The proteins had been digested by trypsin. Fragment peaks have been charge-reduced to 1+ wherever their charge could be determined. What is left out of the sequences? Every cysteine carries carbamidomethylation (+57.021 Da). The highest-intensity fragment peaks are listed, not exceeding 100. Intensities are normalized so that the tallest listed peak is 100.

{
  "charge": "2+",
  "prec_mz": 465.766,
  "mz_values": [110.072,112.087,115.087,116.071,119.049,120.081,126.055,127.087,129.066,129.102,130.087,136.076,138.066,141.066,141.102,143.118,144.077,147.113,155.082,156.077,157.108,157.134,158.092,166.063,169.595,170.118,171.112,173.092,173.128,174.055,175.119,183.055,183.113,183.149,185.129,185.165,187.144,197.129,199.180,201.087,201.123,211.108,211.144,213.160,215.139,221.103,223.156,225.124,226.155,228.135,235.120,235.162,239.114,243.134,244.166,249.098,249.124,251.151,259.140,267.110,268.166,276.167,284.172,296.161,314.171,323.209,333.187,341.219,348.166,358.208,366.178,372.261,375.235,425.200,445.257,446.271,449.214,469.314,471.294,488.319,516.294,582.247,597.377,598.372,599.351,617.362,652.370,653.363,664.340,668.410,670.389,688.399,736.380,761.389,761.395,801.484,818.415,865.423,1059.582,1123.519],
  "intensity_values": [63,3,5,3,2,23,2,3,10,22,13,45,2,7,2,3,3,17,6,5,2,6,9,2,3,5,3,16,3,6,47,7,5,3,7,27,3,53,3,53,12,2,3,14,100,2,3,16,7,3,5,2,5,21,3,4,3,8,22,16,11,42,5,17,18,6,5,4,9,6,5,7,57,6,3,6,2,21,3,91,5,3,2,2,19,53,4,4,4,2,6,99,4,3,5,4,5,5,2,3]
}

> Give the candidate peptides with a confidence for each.
ELAELVTR, probability 99%

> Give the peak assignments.
175.12 = y1, 276.17 = y2, 375.24 = y3, 488.32 = y4, 617.36 = y5, 688.40 = y6, 801.48 = y7, 243.13 = b2, 314.17 = b3, 157.11 = y1-18, 158.09 = y1-17, 259.14 = y2-17, 358.21 = y3-17, 471.29 = y4-17, 599.35 = y5-18, 670.39 = y6-18, 225.12 = b2-18, 296.16 = b3-18, 425.20 = b4-18, 215.14 = a2, 157.13 = int LA-28, 173.09 = int AE-28, 173.13 = int VT-28, 183.11 = int VT-18, 185.13 = int LA, 185.17 = int LV-28, 201.09 = int AE, 201.12 = int VT, 213.16 = int LV, 112.09 = immonium R-17

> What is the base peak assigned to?
The ion at m/z 215.139 is a2, corresponding to the first 2 residues (EL), charge 1+, minus CO.